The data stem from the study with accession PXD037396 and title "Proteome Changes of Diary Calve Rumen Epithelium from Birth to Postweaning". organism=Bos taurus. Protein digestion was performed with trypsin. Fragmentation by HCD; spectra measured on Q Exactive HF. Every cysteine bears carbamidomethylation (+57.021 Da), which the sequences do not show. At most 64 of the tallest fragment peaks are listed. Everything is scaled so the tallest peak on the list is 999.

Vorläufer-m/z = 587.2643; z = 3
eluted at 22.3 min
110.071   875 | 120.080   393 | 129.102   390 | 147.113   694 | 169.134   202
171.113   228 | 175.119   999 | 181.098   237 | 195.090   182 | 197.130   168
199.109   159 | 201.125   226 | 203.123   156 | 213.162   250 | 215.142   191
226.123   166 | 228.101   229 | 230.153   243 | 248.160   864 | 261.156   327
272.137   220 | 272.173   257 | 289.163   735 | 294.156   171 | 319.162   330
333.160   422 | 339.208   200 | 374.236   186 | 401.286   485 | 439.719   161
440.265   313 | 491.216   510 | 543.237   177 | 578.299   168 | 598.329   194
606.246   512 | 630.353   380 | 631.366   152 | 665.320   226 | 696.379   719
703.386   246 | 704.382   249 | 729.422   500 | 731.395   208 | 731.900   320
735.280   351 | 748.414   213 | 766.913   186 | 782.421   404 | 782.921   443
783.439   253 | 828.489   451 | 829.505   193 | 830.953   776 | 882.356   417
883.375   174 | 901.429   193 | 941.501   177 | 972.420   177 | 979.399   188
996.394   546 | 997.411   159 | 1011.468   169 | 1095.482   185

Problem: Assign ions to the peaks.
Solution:
* 175.119 = y1
* 289.163 = y2
* 491.216 = y4
* 606.246 = y5
* 735.280 = y6
* 882.356 = y7
* 996.394 = y8
* 1095.482 = y9
* 294.156 = b3
* 665.320 = b6
* 333.160 = b6(2+)
* 439.719 = b8(2+)
* 272.137 = y2-NH3
* 129.102 = a2
* 110.071 = imm(H)
* 120.080 = imm(F)

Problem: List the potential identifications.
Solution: VGHSFHVNFEDSDNR
Match probability: 99%

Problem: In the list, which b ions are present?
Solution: b3, b6 and b8.

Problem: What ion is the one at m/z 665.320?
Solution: The identity of the m/z 665.320 peak is b6: the first 6 residues (VGHSFH), charge 1+.

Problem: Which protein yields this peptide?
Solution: Carbonic anhydrase 1 (CA1, Q1LZA1), residues 63 to 77; it is shared, with other genes numbering 2.